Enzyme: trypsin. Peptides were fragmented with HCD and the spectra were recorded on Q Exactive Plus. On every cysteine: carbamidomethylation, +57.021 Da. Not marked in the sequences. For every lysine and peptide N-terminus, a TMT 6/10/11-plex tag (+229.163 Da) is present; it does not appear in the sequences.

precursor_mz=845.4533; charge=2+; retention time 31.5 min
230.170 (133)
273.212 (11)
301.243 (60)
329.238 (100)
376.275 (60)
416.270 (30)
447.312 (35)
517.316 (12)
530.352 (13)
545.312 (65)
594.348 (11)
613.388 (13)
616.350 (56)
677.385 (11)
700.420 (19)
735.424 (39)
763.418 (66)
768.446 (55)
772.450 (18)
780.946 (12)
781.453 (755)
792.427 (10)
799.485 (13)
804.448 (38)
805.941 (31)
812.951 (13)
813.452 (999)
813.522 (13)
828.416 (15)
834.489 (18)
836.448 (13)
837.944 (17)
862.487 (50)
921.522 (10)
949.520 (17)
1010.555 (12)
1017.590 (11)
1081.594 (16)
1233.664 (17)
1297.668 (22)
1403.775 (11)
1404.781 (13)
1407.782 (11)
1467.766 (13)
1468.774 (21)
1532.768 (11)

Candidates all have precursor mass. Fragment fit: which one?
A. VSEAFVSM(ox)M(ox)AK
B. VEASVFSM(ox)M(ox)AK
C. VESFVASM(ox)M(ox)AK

The answer is A.

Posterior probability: 99%
Matched peaks: 813.452 precursor-CH4SO++, 230.170 whole tag, 329.238 b1, 763.418 b5, 545.312 b3, 301.243 a1, 376.275 y1, 616.350 b4, 862.487 b6, 735.424 a5, 447.312 y2, 416.270 b2, 1297.668 y10-CH4SO, 834.489 a6, 949.520 b7, 1081.594 y8-CH4SO, 828.416 y5, 530.352 y3-CH4SO, 836.448 precursor-H2O++, 1010.555 y7-CH4SO, 517.316 a3, 677.385 y4-CH4SO, 594.348 y3, 921.522 a7